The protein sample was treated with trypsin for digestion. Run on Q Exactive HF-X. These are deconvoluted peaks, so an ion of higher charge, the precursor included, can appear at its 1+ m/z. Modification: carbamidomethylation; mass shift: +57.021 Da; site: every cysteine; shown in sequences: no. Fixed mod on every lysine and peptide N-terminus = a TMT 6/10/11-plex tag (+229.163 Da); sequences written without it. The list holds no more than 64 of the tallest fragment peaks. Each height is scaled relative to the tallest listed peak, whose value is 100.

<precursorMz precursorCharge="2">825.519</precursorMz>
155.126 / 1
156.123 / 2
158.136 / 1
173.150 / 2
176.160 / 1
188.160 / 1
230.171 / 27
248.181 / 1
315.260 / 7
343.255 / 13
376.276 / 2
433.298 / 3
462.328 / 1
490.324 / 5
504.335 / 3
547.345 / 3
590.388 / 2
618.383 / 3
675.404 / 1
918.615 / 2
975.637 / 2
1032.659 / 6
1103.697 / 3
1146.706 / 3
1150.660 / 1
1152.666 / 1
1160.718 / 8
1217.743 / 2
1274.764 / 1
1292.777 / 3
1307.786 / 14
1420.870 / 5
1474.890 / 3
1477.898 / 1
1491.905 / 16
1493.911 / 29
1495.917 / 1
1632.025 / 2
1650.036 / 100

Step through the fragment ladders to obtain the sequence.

The precursor at m/z 825.519, charge 2+, has a neutral mass of 1649.023 Da.

We read the y series from the C-terminus, starting from water plus a proton (19.018):
y1 376.276: +357.258 = K(+229.16)
y2 433.298: +57.022 = G
y3 504.335: +71.037 = A
y5 918.615: +414.280 = a gap consistent with G + K(+229.16)
y6 975.637: +57.022 = G
y7 1032.659: +57.022 = G
y8 1103.697: +71.038 = A
y9 1160.718: +57.021 = G
y10 1307.786: +147.068 = F
What remains between the final y ion and the whole peptide (MH+)? 342.24 = L/I with the terminal +229.16

b series | from N-terminus | start H+ (1.007):
b1 343.255: +342.248 = L/I with the terminal +229.16
b2 490.324: +147.069 = F
b3 547.345: +57.021 = G
b4 618.383: +71.038 = A
b5 675.404: +57.021 = G
b 1146.706: +471.302 = a gap consistent with K(+229.16) + N
b 1217.743: +71.037 = A
b 1274.764: +57.021 = G
Mass difference, last b ion to MH+ minus H2O: 357.26 = K(+229.16)

Putting the steps together: LFGAGG[gap 414.280]AGK. This is not a full sequence. L stands for leucine or isoleucine, which have the same mass.

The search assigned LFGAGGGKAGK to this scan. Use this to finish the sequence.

- GK[TMT6plex]: calculated 414.279, observed 414.280
Whole peptide: calculated 1649.023 Da, measured 1649.023.

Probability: 0.99
Peaks accounted for:
y1+: 376.276
y2+: 433.298
y3+: 504.335
y5+: 918.615
y6+: 975.637
y7+: 1032.659
y8+: 1103.697
y9+: 1160.718
y10+: 1307.786
b1+: 343.255
b2+: 490.324
b3+: 547.345
b4+: 618.383
b5+: 675.404
b8+: 1146.706
b9+: 1217.743
b10+: 1274.764
a1+: 315.260
a2+: 462.328
a4+: 590.388
precursor+: 1650.036
cleaved tag: 230.171